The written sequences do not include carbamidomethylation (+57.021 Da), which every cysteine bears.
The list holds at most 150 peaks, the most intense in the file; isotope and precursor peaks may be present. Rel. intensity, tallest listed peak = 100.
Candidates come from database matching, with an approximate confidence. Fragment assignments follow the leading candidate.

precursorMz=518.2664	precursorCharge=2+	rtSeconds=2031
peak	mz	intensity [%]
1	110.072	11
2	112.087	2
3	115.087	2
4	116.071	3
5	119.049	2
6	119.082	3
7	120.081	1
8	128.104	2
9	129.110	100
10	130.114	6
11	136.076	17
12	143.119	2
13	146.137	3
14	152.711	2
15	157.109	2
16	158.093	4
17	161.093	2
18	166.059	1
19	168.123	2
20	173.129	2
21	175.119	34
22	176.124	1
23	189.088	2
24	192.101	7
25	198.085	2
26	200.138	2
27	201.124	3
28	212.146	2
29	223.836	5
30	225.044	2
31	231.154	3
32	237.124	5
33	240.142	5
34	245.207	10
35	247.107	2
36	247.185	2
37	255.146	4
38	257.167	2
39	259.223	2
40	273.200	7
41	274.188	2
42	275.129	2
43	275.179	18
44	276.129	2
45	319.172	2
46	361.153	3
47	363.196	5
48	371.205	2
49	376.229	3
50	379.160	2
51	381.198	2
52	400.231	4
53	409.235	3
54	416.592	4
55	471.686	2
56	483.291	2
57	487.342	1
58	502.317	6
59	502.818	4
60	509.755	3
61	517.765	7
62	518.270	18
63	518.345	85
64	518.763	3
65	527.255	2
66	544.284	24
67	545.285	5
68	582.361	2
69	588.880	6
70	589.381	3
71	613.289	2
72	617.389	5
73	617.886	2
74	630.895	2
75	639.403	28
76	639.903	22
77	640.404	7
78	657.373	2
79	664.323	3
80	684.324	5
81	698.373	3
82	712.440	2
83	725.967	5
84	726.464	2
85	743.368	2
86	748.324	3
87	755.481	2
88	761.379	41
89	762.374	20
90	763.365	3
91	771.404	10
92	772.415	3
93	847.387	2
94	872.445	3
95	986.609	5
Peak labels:
- y1 +R, 175.119
- y3 +GS, 319.172
- y5 +PQ, 544.284
- y6 +L, 657.373
- y7 +N, 771.404
- y8 +T, 872.445
- b3 +YTN, 379.160
- y1-H2O, 157.109
- y1-NH3, 158.093
- y5-NH3, 527.255
- b2-H2O, 247.107
- b3-H2O, 361.153
- a2, 237.124
- prec-NH3++, 509.755
- immonium R-NH3, 112.087
- immonium Y, 136.076
- y1 iso1, 176.124
- y5 iso1, 545.285
Best candidate: YTNLPQGSR
Chance of being right: 99%
Calculated monoisotopic mass: 1034.5145 Da; Mass error: +3.6 ppm; Bonds covered: 6 of 8; Protein match: Solute carrier family 12 member 5 (SLC12A5, Q9H2X9); Residues: 91-99; Neutral mass: 1034.518 Da; Peptide ends: one end was not made by the enzyme; Residues whose order the peaks leave open: P5-Q6, G7-S8

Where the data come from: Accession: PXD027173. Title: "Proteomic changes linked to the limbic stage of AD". Organism of origin: Homo sapiens. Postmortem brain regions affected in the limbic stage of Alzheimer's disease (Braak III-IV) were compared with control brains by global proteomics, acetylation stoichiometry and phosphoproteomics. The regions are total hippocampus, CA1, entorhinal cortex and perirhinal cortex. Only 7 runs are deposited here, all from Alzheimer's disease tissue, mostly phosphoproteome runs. Experimental condition: material: brain tissue, entorhinal cortex; clinical group: Alzheimer's disease (Braak stage III-IV); extract: NAS-d3 chemical acetylation, unenriched peptides (global proteome and acetylome). Digested with trypsin. Acquired on Q Exactive HF with HCD.